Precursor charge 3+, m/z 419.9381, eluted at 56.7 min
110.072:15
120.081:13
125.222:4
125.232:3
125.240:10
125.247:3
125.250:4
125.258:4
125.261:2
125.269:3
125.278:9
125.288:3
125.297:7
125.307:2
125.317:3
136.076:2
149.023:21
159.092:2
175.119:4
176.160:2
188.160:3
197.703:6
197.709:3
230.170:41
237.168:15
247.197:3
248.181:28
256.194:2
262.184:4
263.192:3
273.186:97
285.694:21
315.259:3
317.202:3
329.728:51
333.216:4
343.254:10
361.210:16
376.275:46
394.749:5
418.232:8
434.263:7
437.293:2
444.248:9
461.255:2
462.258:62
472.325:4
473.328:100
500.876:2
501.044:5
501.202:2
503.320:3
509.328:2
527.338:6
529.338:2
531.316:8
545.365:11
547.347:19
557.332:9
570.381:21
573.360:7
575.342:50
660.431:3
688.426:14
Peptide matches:
1) [TMT6plex]-MTILPPK[TMT6plex]: 0.98
PTMs: a TMT 6/10/11-plex tag on the N-terminus and a TMT 6/10/11-plex tag on K7
Calculated monoisotopic mass: 1256.7932 Da
Intensity explained: 52%
Bond coverage: 6 of 6
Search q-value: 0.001
Protein match: alanine transaminase (si:ch211-217a12.1, A0A8C5FEY0)
Position in protein: 987-993
Neutral mass: 1256.792 Da
Annotation: {"376.28": "y1 +K[TMT6plex]", "473.33": "y2 +P", "237.17": "y2++", "570.38": "y3 +P", "285.69": "y3++", "361.21": "b1 +[TMT6plex]-M", "462.26": "b2 +T", "575.34": "b3 +I", "688.43": "b4 +L", "444.25": "b2-H2O", "557.33": "b3-H2O", "333.22": "a1", "434.26": "a2", "547.35": "a3", "660.43": "a4", "230.17": "cleaved tag"}

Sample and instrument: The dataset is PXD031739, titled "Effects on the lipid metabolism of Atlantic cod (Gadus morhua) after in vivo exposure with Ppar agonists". Sample from Gadus morhua. Sample conditions: material: liver. Digestion protease: trypsin. Instrument: Q Exactive; fragmentation: HCD.